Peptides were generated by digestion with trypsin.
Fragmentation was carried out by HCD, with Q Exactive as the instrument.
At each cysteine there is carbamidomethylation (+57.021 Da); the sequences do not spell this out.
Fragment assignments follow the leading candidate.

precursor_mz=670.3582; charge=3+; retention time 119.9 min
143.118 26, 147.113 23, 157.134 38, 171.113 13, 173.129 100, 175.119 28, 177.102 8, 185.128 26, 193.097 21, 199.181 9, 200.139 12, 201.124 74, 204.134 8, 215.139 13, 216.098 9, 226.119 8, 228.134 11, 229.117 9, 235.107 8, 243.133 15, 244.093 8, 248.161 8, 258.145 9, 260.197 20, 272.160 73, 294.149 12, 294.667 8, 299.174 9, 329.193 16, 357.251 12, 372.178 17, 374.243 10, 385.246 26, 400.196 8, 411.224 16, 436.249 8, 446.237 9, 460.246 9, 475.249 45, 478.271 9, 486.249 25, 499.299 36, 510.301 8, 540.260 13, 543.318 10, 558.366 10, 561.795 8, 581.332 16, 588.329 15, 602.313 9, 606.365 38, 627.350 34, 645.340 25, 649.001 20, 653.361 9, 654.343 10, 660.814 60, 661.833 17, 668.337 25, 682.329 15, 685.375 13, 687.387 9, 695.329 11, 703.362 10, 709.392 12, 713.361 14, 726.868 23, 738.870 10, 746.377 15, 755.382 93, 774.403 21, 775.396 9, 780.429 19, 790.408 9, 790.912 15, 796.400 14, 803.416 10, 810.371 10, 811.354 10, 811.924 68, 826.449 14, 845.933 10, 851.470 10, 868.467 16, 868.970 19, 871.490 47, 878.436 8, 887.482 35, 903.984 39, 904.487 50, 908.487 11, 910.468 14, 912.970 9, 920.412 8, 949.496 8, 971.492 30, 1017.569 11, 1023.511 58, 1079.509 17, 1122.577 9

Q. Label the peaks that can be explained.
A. 147.113 [y1+], 248.161 [y2+], 411.224 [y3+], 510.301 [y4+], 581.332 [y5+], 709.392 [y6+], 780.429 [y7+], 851.470 [y8+], 908.487 [y9+], 1023.511 [y10+], 1122.577 [y11+], 561.795 [y11++], 912.970 [y18++], 185.128 [b2+], 774.403 [b8+], 887.482 [b9+], 446.237 [y9-NH3++], 746.377 [y15-NH3++], 790.912 [b17-H2O++], 157.134 [a2+]

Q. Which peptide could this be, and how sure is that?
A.
* ALTSKADSLVN(deam)GAAQAVYTK (99%)

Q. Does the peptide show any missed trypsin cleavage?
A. 1, located after K5.